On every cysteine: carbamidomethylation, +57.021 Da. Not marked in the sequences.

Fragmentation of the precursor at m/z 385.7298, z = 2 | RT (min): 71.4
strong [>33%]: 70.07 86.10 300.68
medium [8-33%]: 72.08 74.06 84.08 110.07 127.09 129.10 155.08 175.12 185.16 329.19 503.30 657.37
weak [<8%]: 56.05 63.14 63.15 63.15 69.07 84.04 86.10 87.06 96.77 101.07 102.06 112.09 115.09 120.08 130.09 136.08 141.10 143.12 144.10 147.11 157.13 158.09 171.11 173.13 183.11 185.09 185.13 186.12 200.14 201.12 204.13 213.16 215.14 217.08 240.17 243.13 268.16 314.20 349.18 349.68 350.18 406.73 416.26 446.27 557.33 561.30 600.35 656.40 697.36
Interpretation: LGPGGLTR
Confidence: 0.95
Modifications: none | Chemical formula: C33H59N11O10 | Theoretical neutral mass: 769.4446 Da | Residues the ladder does not order: G5-T7
Peak identities: [(86.10, "imm(L/I)"), (300.68, "y6++"), (70.07, "imm(P)"), (503.30, "y5"), (155.08, "int(GP)"), (74.06, "imm(T)"), (175.12, "y1"), (657.37, "y7"), (127.09, "int(GP-CO)"), (329.19, "y7++"), (600.35, "y6"), (171.11, "b2"), (446.27, "y4"), (143.12, "a2"), (268.16, "b3"), (240.17, "a3"), (158.09, "y1-NH3"), (112.09, "imm(R-NH3)"), (215.14, "int(LT)")]

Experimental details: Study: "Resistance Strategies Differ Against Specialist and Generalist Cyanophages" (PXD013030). Proteins extracted in 2% SDC with sonication, reduced, alkylated and digested twice with trypsin, desalted on C18 tips; label-free reverse-phase nanoLC (180 min gradient) on a Q Exactive Plus, positive mode, top-10 HCD. Proteolysis was carried out with trypsin. Fragmentation: HCD.